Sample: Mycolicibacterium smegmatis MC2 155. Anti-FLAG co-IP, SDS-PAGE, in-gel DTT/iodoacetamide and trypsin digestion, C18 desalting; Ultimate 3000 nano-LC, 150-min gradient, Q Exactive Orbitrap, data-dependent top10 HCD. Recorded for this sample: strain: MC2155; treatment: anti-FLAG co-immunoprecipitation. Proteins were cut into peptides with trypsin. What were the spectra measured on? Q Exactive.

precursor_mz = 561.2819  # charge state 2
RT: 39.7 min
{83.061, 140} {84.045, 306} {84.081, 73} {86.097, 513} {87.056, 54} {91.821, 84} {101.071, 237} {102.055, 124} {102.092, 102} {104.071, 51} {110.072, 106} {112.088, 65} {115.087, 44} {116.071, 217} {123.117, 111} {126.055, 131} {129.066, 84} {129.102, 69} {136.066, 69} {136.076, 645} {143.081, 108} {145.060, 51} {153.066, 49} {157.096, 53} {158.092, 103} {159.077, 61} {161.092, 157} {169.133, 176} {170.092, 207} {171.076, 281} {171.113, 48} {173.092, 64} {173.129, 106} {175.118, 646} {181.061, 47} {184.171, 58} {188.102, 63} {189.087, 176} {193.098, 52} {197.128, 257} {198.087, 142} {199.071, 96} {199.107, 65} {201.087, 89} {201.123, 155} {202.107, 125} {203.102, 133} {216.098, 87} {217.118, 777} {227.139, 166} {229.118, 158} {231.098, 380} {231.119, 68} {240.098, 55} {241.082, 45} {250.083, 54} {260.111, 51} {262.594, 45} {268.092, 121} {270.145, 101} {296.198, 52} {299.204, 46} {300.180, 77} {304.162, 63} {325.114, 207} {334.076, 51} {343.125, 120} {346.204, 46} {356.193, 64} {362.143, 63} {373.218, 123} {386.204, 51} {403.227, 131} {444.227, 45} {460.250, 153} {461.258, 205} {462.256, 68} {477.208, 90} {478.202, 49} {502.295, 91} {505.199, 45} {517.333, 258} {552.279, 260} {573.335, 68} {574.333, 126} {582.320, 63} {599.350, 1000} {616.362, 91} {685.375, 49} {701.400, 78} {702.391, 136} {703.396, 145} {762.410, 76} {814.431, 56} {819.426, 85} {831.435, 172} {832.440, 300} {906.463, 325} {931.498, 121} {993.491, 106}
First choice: QSSGYPVVER (very strong, 99%)
PTMs: none
Monoisotopic mass: 1120.5513 Da
Explained intensity: 35%
Backbone bonds with an ion: 9 of 9
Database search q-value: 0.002
Protein match: Sulfurtransferase (MSMEG_1809, A0QTE3)
Residues: 144-153
Species: Mycolicibacterium smegmatis
Order not shown by the fragments: none
Interpreted peaks: 599.35 (y5), 175.12 (y1), 136.08 (imm(Y)), 906.46 (y8), 84.05 (imm(E-H2O)), 552.28 (parent-H2O^2), 101.07 (a1), 198.09 (b2-H2O), 403.23 (y3), 102.06 (imm(E)), 343.13 (b4-NH3), 993.49 (y9), 158.09 (y1-NH3), 199.07 (b2-NH3), 502.30 (y4), 216.10 (b2), 819.43 (y7), 300.18 (y5^2), 762.41 (y6), 112.09 (imm(R-NH3)), 582.32 (y5-NH3), 304.16 (y2), 188.10 (a2), 386.20 (y3-NH3), 505.20 (b5-H2O)